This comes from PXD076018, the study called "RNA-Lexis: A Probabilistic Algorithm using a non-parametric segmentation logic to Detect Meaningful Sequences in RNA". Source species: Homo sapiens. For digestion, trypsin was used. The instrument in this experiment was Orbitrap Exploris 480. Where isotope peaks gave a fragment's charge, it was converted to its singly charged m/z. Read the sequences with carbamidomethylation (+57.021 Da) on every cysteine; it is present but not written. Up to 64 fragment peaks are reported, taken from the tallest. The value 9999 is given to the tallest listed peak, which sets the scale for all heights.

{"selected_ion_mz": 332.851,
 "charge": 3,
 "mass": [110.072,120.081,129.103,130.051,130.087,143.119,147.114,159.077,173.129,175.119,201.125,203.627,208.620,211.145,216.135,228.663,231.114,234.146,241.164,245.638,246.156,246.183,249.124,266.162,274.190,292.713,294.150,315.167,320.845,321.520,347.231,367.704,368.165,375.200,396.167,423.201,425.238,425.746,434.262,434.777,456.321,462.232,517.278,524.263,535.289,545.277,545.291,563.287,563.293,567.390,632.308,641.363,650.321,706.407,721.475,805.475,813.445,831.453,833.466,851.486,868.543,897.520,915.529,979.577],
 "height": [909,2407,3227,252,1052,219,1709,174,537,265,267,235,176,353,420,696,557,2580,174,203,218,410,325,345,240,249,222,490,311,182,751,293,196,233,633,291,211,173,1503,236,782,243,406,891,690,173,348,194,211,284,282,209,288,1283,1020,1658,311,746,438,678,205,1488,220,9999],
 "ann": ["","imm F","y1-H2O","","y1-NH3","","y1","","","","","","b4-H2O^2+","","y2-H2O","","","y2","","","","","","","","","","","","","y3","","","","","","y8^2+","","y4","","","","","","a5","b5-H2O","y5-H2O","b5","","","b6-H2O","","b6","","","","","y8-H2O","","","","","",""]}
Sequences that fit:
- FKGTESISK, probability 99%
Molecular formula: C44H73N11O15
Theoretical neutral mass: 995.5288 Da
Bond coverage: 5 of 8
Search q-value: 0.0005
From protein: Peptidyl-prolyl cis-trans isomerase FKBP3 (FKBP3, Q00688)
Neutral mass: 995.531 Da